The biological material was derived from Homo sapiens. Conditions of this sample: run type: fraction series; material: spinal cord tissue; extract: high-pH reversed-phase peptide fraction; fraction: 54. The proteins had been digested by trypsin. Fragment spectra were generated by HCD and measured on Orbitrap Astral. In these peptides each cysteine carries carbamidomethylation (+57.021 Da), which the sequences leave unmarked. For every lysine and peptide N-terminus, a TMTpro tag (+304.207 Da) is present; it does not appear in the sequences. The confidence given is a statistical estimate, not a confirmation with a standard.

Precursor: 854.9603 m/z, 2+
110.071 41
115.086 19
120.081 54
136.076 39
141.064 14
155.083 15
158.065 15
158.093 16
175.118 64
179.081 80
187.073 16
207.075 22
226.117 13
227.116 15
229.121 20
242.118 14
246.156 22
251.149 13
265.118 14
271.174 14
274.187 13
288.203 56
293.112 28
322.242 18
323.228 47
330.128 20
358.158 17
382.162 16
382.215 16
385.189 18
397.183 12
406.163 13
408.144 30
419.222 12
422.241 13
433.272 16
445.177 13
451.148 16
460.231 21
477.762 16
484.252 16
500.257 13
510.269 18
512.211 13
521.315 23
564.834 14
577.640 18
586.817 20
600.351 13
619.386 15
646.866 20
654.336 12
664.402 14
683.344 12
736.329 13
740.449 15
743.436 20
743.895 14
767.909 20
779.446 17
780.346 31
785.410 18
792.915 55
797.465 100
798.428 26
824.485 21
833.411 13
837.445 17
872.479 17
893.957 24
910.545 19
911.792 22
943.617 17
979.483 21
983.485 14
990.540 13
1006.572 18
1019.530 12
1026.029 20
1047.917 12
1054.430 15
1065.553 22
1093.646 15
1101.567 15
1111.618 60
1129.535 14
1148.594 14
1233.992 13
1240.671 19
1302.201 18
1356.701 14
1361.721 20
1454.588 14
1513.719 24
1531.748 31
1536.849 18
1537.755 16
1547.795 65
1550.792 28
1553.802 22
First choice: QQFEEVVQELR
Confidence in the match: strong
Alternative assignments: -
Chemical formula: C69[13C]7H122N18[15N]2O24
Theoretical neutral mass: 1707.9116 Da
Matched intensity: 14%
Protein: Pleckstrin homology domain-containing family D member 1 (PLEKHD1, A6NEE1)
Residues: 199-209
Species: Homo sapiens
Measured neutral mass: 1707.906 Da
Residues the ladder does not order: F3-E4, V7-E9
What each peak is:
ion	m/z
immonium F	120.081
y1-NH3+	158.093
y1+	175.118
y2-NH3+	271.174
y2+	288.203
b1+	433.272
y6+	743.436
b4+	837.445
y7+	872.479
b6+	1065.553
y9+	1148.594